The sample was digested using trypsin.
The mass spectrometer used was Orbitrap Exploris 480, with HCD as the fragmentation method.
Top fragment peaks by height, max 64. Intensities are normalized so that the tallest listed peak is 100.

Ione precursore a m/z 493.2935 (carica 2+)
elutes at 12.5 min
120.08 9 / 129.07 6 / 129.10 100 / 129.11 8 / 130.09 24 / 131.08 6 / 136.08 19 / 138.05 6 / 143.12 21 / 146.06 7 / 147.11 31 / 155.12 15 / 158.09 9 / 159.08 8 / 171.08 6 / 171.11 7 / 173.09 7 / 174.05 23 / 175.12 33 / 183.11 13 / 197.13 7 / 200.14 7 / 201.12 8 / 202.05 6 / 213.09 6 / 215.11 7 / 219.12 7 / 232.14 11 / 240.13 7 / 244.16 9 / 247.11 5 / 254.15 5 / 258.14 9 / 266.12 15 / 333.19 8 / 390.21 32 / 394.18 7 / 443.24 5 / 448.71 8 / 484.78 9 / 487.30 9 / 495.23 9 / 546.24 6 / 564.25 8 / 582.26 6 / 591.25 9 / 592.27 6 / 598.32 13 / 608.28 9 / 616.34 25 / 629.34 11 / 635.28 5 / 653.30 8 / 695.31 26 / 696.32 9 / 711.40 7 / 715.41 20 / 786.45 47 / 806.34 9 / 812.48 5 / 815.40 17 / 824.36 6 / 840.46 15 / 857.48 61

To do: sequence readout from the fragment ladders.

The 2+ precursor ion, m/z 493.2935, has neutral mass 984.572 Da.

Beginning at water plus a proton (19.018), read the y ions from the C-terminus:
y1 175.12: +156.10 = R
y? 487.30: +312.18 = unidentified residues
y? 616.34: +129.04 = E
y? 715.41: +99.07 = V
y? 786.45: +71.04 = A
y? 857.48: +71.03 = A
Going from the last y ion to the whole peptide (MH+): 128.10 = K

That gives KAAVE<gap 312.18>R; these steps do not settle the rest.

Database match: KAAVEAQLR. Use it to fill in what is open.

312.18: AQL, 312.180 by calculation
Peptide mass: 984.572 Da (calculated).

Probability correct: 0.99
Interpreted peaks: 129.11 immonium R, 158.09 y1-NH3, 175.12 y1, 183.11 b2-NH3, 200.14 b2, 254.15 b3-NH3, 484.78 parent-NH3 2+, 487.30 y4, 598.32 y5-H2O, 616.34 y5, 715.41 y6, 786.45 y7, 840.46 y8-NH3, 857.48 y8